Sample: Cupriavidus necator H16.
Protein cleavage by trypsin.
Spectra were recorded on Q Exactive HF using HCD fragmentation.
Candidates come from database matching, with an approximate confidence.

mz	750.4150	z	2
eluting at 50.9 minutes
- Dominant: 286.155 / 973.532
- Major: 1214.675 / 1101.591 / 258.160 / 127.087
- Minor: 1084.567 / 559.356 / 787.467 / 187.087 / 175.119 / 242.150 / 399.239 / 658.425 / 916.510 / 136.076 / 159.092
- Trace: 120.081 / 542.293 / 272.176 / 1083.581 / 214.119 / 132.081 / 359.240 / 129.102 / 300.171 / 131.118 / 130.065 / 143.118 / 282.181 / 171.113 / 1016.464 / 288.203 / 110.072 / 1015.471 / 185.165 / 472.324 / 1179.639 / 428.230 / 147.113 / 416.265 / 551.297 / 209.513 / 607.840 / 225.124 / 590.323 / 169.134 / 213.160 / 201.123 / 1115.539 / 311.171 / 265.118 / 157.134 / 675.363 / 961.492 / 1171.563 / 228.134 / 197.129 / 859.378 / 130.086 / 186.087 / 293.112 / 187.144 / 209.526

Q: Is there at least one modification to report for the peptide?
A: No, there is none to report.

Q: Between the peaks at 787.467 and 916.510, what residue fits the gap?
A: Taking the difference yields 129.043, in agreement with glutamate (E), residue mass 129.043.

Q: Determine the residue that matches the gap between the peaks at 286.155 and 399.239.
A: Between the peaks lies a gap of 113.084, matching leucine or isoleucine (L/I), for which the residue mass is 113.084.

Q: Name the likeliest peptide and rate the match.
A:
  VWLQGEEVSLAIR	99%

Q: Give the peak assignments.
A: 286.16 = b2, 973.53 = y9, 1214.68 = y11, 1101.59 = y10, 258.16 = a2, 1084.57 = y10-NH3, 559.36 = y5, 787.47 = y7, 175.12 = y1, 242.15 = internal-LQ, 399.24 = b3, 658.43 = y6, 916.51 = y8, 159.09 = imm. W, 542.29 = y10-H2O 2+, 272.18 = internal-WL-CO, 1083.58 = y10-H2O, 359.24 = y3, 300.17 = internal-WL, 288.20 = y2, 472.32 = y4, 428.23 = internal-WLQ, 551.30 = y10 2+, 607.84 = y11 2+, 201.12 = internal-SL, 186.09 = internal-QG

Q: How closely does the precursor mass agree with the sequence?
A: The calculated value is m/z 750.4145, and the resulting error is +0.7 ppm.

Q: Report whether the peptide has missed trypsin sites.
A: Missed cleavages: none.